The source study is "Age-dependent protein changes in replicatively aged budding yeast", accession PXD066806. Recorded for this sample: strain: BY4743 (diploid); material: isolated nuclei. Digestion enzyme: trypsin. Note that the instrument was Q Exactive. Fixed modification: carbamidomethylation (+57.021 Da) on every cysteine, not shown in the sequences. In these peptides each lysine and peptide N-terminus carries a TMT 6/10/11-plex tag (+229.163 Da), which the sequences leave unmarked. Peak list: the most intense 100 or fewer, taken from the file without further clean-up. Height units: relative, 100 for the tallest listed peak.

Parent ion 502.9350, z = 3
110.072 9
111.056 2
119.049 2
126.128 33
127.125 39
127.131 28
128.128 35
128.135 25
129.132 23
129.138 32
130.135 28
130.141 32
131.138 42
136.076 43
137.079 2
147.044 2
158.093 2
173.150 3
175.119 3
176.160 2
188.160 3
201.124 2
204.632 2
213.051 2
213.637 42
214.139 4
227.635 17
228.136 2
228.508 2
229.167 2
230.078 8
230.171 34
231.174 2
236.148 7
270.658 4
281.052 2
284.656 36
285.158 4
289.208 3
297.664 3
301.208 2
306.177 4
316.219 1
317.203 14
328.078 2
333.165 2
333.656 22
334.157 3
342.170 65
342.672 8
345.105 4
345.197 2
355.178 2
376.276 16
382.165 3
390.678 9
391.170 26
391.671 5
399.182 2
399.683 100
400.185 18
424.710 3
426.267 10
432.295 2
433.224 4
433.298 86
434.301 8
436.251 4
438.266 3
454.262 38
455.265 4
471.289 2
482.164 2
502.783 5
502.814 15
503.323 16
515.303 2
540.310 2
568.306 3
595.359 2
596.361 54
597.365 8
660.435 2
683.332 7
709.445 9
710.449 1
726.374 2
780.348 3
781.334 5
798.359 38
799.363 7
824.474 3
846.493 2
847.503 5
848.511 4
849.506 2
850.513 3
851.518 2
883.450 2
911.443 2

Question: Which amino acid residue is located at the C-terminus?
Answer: Lysine, symbol K.

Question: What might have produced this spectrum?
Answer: SHNDDLYGK - high, 99%

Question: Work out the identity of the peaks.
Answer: 110.07 = Imm-H | 126.13 = tag reporter | 127.13 = tag reporter | 127.13 = tag reporter | 128.13 = tag reporter | 128.14 = tag reporter | 129.13 = tag reporter | 129.14 = tag reporter | 130.14 = tag reporter | 130.14 = tag reporter | 131.14 = tag reporter | 136.08 = Imm-Y | 137.08 = Imm-Y iso1 | 227.64 = b2 2+ | 228.14 = b2 2+ iso1 | 230.08 = int. ND | 230.17 = cleaved tag | 231.17 = cleaved tag iso1 | 284.66 = b3 2+ | 285.16 = b3 2+ iso1 | 289.21 = a1 | 317.20 = b1 | 333.17 = b4-H2O 2+ | 333.66 = b4-NH3 2+ | 334.16 = b4-NH3 2+ iso1 | 342.17 = b4 2+ | 342.67 = b4 2+ iso1 | 345.11 = int. NDD | 376.28 = y1 | 390.68 = b5-H2O 2+ | 391.17 = b5-NH3 2+ | 391.67 = b5-NH3 2+ iso1 | 399.68 = b5 2+ | 400.19 = b5 2+ iso1 | 426.27 = a2 | 433.30 = y2 | 434.30 = y2 iso1 | 436.25 = b2-H2O | 454.26 = b2 | 455.27 = b2 iso1 | 482.16 = int. HNDD | 540.31 = a3 | 568.31 = b3 | 596.36 = y3 | 597.37 = y3 iso1 | 683.33 = b4 | 709.45 = y4 | 710.45 = y4 iso1 | 780.35 = b5-H2O | 781.33 = b5-NH3 | 798.36 = b5 | 799.36 = b5 iso1 | 824.47 = y5 | 883.45 = a6 | 911.44 = b6

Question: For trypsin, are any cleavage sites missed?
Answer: Zero missed sites.